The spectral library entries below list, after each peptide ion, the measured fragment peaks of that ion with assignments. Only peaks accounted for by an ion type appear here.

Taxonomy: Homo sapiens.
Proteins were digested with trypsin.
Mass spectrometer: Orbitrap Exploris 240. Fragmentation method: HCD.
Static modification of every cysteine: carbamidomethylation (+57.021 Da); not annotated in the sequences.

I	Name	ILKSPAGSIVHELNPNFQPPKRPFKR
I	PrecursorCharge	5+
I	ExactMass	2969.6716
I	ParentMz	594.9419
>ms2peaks
101.070,60 <imm. Q>
110.070,241 <imm. H>
120.079,281 <imm. F>
175.119,256 <y1>
199.180,221 <a2>
227.175,76 <b2>
270.179,35 <b5++>
342.549,62 <y8+++>
355.270,36 <b3>
359.170,77 <int(PNF)>
442.302,145 <b4>
464.795,104 <y7++>
504.623,137 <y12+++>
504.809,84 <y8-NH3++>
513.321,999 <y8++>
547.337,53 <y4>
568.840,81 <y9-NH3++>
577.351,182 <y9++>
616.852,50 <b12++>
650.884,377 <y10++>
669.034,34 <y16+++>
673.396,57 <b13++>
707.906,162 <y11++>
730.416,267 <b14++>
747.922,63 <y12-NH3++>
756.433,190 <y12++>
804.939,36 <y13-NH3++>
811.453,39 <y21+++>
813.455,55 <y13++>
835.958,43 <b16++>
869.998,50 <y14++>
870.496,68 <y14++ isotope>
926.007,31 <y15-NH3++>
934.520,35 <y15++>
935.021,49 <y15++ isotope>
Estimated probability: 0.99

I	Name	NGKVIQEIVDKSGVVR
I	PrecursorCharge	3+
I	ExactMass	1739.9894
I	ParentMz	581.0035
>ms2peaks
101.071,451 <imm. Q>
102.055,373 <imm. E>
175.119,533 <y1>
226.118,240 <int(SGV-H2O)>
244.129,184 <int(SGV)>
257.160,241 <y2-NH3>
283.139,402 <b3-NH3>
300.165,130 <b3>
323.207,193 <y6++>
371.192,189 <int(IQE)>
380.717,202 <y7++>
381.219,223 <b4-H2O>
382.204,160 <b4-NH3>
399.233,373 <b4>
430.282,298 <y4>
470.259,152 <int(VIQE)>
486.794,147 <y9++>
512.318,166 <b5>
517.309,999 <y5>
575.322,253 <precursor-NH3+++>
606.836,326 <y11-NH3++>
615.345,242 <y11++>
645.406,511 <y6>
671.888,591 <y12++>
721.417,329 <y13++>
721.923,494 <y13++ isotope>
743.409,176 <y7-NH3>
752.398,152 <b7-NH3>
760.430,931 <y7>
769.421,376 <b7>
859.501,628 <y8>
972.568,267 <y9>
1101.617,244 <y10>
Estimated probability: 0.99

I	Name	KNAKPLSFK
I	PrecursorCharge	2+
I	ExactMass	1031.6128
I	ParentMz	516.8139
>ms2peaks
101.108,62 <a1>
120.081,142 <imm. F>
129.102,999 <y1-H2O>
130.086,157 <y1-NH3>
147.113,195 <y1>
225.135,16 <b2-H2O>
226.118,88 <b2-NH3>
243.145,44 <b2>
294.181,106 <y2>
297.156,35 <b3-NH3>
298.176,53 <int(PLS)>
314.181,34 <b3>
381.213,94 <y3>
425.252,26 <b4-NH3>
442.276,60 <b4>
445.245,28 <int(PLSF)>
452.766,58 <y8++>
494.292,34 <y4>
507.805,20 <precursor-H2O++>
508.303,93 <precursor-NH3++>
573.338,42 <y5-H2O>
591.349,410 <y5>
719.443,79 <y6>
739.447,30 <b7>
790.485,118 <y7>
886.508,57 <b8>
887.496,56 <y8-NH3>
904.524,139 <y8>
Estimated probability: 0.99